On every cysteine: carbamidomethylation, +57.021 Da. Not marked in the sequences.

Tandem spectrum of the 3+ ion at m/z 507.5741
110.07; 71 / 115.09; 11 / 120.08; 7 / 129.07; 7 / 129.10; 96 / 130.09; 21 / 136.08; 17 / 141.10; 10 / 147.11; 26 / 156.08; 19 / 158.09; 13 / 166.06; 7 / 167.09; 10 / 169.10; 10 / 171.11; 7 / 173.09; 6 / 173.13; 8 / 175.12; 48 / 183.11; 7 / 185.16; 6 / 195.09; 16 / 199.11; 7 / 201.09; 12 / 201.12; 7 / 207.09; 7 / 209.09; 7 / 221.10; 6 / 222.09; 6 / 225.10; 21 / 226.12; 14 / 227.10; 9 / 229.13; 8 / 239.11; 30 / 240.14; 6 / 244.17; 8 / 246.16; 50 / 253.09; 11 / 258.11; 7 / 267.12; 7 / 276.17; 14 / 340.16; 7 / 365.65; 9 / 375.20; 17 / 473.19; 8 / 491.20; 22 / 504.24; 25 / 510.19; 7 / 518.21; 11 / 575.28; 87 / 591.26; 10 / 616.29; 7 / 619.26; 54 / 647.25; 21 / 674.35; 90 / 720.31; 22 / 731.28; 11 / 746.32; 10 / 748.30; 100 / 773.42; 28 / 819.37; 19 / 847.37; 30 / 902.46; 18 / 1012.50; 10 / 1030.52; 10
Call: THN(deam)HQEVVAEEAR, probability 98%
Modifications: deamidation on N3
Explained intensity: 68%
Cleavages seen: 10 of 12
Neutral mass: 1519.700 Da
Stretches of unproven order: T1-H2, N3-H4
Ion assignments: y1 +R 175.12, y2 +A 246.16, y3 +E 375.20, y4 +E 504.24, y5 +A 575.28, y6 +V 674.35, y7 +V 773.42, y8 +E 902.46, y9 +Q 1030.52, b2 +TH 239.11, b4 +N(deam)H 491.20, b5 +Q 619.26, b6 +E 748.30, b7 +V 847.37, y1-NH3 158.09, y2-NH3 229.13, y9-H2O 1012.50, b2-H2O 221.10, b4-H2O 473.19, b6-NH3 731.28, b6-H2O^2 365.65, a5 591.26, a6 720.31, a7 819.37, internal VA 171.11, internal AE-CO 173.09, internal AE 201.09, internal HN(deam)-CO 225.10, internal HN(deam) 253.09, internal QE 258.11, internal N(deam)HQE 510.19, internal HN(deam)HQ 518.21, imm H 110.07

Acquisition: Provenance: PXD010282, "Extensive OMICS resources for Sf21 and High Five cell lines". Species in the dataset: Spodoptera frugiperda and Trichoplusia ni. Experimental condition: strain: Sf21; material: cells; extract: tryptic peptides, high pH reversed-phase prefractionated; method: MaxQuant Andromeda peak list, HCD FTMS. Digestion protease: trypsin. Note that fragments of known charge are reported as if singly charged.